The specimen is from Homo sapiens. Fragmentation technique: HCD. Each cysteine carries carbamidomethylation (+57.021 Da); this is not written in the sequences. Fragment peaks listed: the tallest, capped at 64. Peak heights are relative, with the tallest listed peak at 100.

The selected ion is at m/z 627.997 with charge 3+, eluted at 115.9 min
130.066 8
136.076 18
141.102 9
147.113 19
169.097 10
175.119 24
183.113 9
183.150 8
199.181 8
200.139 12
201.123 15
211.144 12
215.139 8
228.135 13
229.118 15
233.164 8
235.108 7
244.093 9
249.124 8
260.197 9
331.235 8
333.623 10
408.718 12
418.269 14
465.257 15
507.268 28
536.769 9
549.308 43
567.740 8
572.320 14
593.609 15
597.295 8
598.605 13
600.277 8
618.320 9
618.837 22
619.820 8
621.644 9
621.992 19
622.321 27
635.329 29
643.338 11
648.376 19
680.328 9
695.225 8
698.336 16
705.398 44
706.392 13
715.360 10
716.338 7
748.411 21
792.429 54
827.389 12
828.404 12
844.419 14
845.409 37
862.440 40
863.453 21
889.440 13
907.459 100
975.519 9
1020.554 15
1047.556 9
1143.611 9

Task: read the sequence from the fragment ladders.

The precursor ion (m/z 627.997, charge 3+) has a neutral mass of 1880.969 Da.

y series, C-terminal end first, starting from the mass of water plus a proton (19.018):
y1 147.113: +128.095 = K
y2 260.197: +113.084 = L/I
y3 331.235: +71.038 = A
y4 418.269: +87.034 = S
y5 549.308: +131.039 = M
y6 648.376: +99.068 = V
y7 705.398: +57.022 = G
y8 792.429: +87.031 = S
y9 907.459: +115.030 = D
The gap from the last y ion to the whole peptide (MH+) is 974.52, which corresponds to a gap that this step does not resolve

Starting from a proton (1.007), the b series reads from the N-terminus:
b2 244.093: +243.086 = a mass that would fit D + Q, or E + N, or G + W
b? 715.360: +471.267 = a gap that this step does not resolve
b? 862.440: +147.080 = F
b? 975.519: +113.079 = L/I

These steps get as far as {243.086}{471.267}FLDSGVMSALK, leaving the gaps open. Each L may be isoleucine.

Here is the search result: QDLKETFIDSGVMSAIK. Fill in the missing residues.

The gap of 243.086 is QD, calculated 243.086.
The gap of 471.267 is LKET, calculated 471.269.
The whole peptide comes to 1880.955 Da, against 1880.969 measured.

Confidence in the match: 99%
Fragment ions: 147.113 is y1; 201.123 is y4-NH3^2; 229.118 is DL internal; 244.093 is b2; 249.124 is TF internal; 260.197 is y2; 331.235 is y3; 418.269 is y4; 536.769 is b9-H2O^2; 549.308 is y5; 597.295 is b5-NH3; 621.992 is precursor-H2O^3; 622.321 is precursor-NH3^3; 648.376 is y6; 698.336 is b6-NH3; 705.398 is y7; 715.360 is b6; 792.429 is y8; 844.419 is b7-H2O; 845.409 is b7-NH3; 862.440 is b7; 889.440 is y9-H2O; 907.459 is y9; 975.519 is b8